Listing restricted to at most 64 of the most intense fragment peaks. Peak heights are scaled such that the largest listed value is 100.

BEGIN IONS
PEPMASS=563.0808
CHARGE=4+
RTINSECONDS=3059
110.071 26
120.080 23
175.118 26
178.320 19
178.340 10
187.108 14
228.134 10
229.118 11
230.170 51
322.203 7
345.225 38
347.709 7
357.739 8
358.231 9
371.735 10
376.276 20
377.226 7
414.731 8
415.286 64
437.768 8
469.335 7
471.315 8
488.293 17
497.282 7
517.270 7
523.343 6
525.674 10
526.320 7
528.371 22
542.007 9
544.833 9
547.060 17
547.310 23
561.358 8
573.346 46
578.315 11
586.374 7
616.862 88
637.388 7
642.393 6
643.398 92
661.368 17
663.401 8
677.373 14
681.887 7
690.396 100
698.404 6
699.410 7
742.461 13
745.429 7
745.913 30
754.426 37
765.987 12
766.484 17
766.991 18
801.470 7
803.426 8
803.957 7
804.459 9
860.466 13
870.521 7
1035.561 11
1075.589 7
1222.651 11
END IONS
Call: GK[TMT6plex]LDVQFSGLTK[TMT6plex]GDAVR (0.99)
Cleavages seen: 13 of 16
Protein: Filamin-A (FLNA, P21333)
Position in protein: 905-921
Organism: Homo sapiens
Precursor neutral mass: 2248.294 Da
Stretches of unproven order: G1-K2, G13-D14, A15-V16
Peak annotations:
mz,ion
120.080,immonium F
175.118,y1
228.134,internal-VQ
229.118,internal-LD
230.170,whole tag
322.203,b4(2+)
345.225,y3
371.735,b5(2+)
415.286,b2
437.768,y6(2+)
488.293,y7(2+)
517.270,y5
528.371,b3
544.833,y8(2+)
573.346,y9(2+)
586.374,internal-K[TMT6plex]LD
616.862,y10(2+)
643.398,b4
681.887,y11-NH3(2+)
690.396,y11(2+)
742.461,b5
745.913,y12-NH3(2+)
754.426,y12(2+)
803.957,y13(2+)
804.459,y13(2+) isotope
870.521,b6

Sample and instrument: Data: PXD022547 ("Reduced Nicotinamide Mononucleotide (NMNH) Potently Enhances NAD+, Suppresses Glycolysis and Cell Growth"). In terms of species, the sample is from Homo sapiens. Sample details: material: cultured cells. Peptides were produced with trypsin as the protease. Peptides were fragmented with HCD and the spectra were recorded on Orbitrap Fusion Lumos.